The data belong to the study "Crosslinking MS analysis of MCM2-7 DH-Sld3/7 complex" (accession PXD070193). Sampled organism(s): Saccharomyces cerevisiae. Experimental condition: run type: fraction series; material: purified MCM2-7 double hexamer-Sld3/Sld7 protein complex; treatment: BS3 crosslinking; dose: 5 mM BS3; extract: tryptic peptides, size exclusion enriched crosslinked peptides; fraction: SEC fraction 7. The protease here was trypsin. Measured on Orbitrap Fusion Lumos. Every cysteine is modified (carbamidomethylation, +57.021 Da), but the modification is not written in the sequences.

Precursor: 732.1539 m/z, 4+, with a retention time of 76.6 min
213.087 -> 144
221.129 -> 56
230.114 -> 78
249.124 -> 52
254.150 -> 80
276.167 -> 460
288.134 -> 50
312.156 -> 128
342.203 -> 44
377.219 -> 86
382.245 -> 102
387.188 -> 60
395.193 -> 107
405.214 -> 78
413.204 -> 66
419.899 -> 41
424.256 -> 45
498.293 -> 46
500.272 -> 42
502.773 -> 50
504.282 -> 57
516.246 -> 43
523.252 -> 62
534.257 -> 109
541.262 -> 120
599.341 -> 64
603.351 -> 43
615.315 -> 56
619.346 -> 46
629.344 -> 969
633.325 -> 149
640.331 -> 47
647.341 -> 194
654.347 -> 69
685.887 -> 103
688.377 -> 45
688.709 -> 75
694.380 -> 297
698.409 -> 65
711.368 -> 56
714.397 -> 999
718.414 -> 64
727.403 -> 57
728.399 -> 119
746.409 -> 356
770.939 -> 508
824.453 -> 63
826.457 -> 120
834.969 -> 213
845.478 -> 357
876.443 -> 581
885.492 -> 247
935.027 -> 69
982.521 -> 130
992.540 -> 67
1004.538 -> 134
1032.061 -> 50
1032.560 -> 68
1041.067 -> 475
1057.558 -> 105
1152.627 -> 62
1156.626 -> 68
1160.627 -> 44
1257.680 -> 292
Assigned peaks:
276.167 y2
504.282 y4
876.443 y8
1004.538 y9
502.773 y9²⁺
1160.627 y11
629.344 y12²⁺
419.899 y12³⁺
685.887 y13²⁺
714.397 y14²⁺
770.939 y15²⁺
834.969 y16²⁺
885.492 y17²⁺
935.027 y18²⁺
992.540 y19²⁺
1041.067 y20²⁺
694.380 y20³⁺
727.403 y21³⁺
249.124 b2
405.214 b4
534.257 b5
647.341 b6
746.409 b7
845.478 b8
1057.558 b10
1156.626 b11
1257.680 b12
826.457 y16-NH3²⁺
1032.061 y20-H2O²⁺
1032.560 y20-NH3²⁺
288.134 b3-H2O
516.246 b5-H2O
728.399 b7-H2O
1152.627 b23-NH3²⁺
221.129 a2
377.219 a4
619.346 a6
718.414 a7
213.087 int PD
230.114 int TQ
254.150 int PGV
312.156 int VPD
342.203 int VEI
382.245 int PGVK
387.188 int TGVE
413.204 int PDVT
541.262 int PDVTQ
654.347 int PDVTQL
Match: FTGVEIVVPDVTQLGLPGVKPSSTLDTR (0.99)
Modified residues: none; Molecular formula: C131H217N33O42; Share of listed intensity explained: 89%; Backbone bonds with an ion: 19 of 27; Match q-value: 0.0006; Organism: Saccharomyces cerevisiae; Neutral mass: 2924.586 Da; Order taken from the database: F1-T2, G3-V4, G18-V19, P21-T24, L25-D26, T27-R28